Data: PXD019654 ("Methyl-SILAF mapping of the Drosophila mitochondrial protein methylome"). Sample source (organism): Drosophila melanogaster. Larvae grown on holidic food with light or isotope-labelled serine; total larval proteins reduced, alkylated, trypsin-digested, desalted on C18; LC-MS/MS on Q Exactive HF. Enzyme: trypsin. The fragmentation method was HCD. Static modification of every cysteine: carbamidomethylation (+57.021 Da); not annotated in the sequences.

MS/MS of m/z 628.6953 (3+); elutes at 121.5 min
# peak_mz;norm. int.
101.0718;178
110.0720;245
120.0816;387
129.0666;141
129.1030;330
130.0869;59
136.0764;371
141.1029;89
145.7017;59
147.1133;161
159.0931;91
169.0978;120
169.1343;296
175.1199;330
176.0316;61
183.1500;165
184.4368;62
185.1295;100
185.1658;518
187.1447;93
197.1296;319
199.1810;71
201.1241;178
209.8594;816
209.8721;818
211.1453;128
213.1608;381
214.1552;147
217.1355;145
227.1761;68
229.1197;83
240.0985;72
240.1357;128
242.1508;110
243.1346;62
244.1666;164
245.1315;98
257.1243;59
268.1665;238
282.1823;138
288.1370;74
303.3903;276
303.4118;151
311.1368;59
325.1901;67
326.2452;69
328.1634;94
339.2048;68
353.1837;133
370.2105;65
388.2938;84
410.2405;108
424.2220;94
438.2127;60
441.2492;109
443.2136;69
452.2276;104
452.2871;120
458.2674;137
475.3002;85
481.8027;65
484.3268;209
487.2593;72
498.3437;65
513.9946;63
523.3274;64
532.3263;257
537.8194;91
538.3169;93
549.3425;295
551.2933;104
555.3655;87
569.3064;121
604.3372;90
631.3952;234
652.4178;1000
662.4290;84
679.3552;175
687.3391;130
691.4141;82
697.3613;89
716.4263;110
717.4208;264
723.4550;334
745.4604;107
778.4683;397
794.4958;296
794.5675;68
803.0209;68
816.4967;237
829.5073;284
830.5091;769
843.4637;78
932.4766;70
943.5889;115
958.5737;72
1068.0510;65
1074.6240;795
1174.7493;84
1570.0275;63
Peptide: QLQAQQIPFLEEAIKK
Estimated confidence: secure, 99%
Other contenders: none close
Modifications: none | Bond coverage: 10 of 15 | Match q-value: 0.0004 | Protein: Small ribosomal subunit protein uS15m (bonsai, Q8WTC1) | Position in protein: 212-227
Peak labels: {"147.1133": "y1", "388.2938": "y3", "717.4208": "y6", "830.5091": "y7", "1074.6240": "y9", "537.8194": "y9^2", "242.1508": "b2", "370.2105": "b3", "441.2492": "b4", "569.3064": "b5", "697.3613": "b6", "129.1030": "y1-H2O", "130.0869": "y1-NH3", "353.1837": "b3-NH3", "424.2220": "b4-NH3", "551.2933": "b5-H2O", "679.3552": "b6-H2O", "101.0718": "a1", "214.1552": "a2", "328.1634": "int(QAQ)", "339.2048": "int(QIP)", "443.2136": "int(LEEA)", "487.2593": "int(PFLE)", "687.3391": "int(PFLEEA)", "120.0816": "imm(F)", "538.3169": "y9^2+i"}